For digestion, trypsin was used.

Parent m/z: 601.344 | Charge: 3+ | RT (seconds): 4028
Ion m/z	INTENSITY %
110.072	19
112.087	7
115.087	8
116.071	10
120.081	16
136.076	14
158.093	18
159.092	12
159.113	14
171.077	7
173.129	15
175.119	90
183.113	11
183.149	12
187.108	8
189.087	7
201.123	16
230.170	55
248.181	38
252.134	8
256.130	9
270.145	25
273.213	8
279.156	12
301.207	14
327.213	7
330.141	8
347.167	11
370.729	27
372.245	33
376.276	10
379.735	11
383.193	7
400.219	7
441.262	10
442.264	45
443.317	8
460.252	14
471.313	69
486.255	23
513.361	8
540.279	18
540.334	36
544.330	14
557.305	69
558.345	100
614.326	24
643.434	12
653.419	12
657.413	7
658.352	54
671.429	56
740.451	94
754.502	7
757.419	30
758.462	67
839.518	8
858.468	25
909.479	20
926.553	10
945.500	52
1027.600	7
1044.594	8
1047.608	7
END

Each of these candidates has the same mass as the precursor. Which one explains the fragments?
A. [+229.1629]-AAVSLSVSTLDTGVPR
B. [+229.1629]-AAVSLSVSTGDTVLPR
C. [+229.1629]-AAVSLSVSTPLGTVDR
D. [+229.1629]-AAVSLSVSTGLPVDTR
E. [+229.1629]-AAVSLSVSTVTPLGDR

Answer: E
Looking at matched b and y ions, we get 10 for A, 10 for B, 10 for C, 10 for D and 15 for E.

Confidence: 99%
Marked peaks:
* 112.087 = imm. R-NH3
* 158.093 = y1-NH3
* 159.113 = int VS-CO
* 171.077 = int ST-H2O
* 173.129 = int SL-CO
* 175.119 = y1
* 183.113 = int SL-H2O
* 187.108 = int VS
* 189.087 = int ST
* 201.123 = int SL
* 230.170 = cleaved tag
* 273.213 = a1
* 279.156 = y5 2+
* 301.207 = b1
* 330.141 = y3-NH3
* 347.167 = y3
* 372.245 = b2
* 383.193 = int PLGD
* 443.317 = a3
* 460.252 = y4
* 471.313 = b3
* 540.279 = y5-NH3
* 540.334 = b4-H2O
* 557.305 = y5
* 558.345 = b4
* 643.434 = a5
* 653.419 = b5-H2O
* 658.352 = y6
* 671.429 = b5
* 740.451 = b6-H2O
* 757.419 = y7
* 758.462 = b6
* 839.518 = b7-H2O
* 858.468 = y8
* 926.553 = b8-H2O
* 945.500 = y9
* 1027.600 = b9-H2O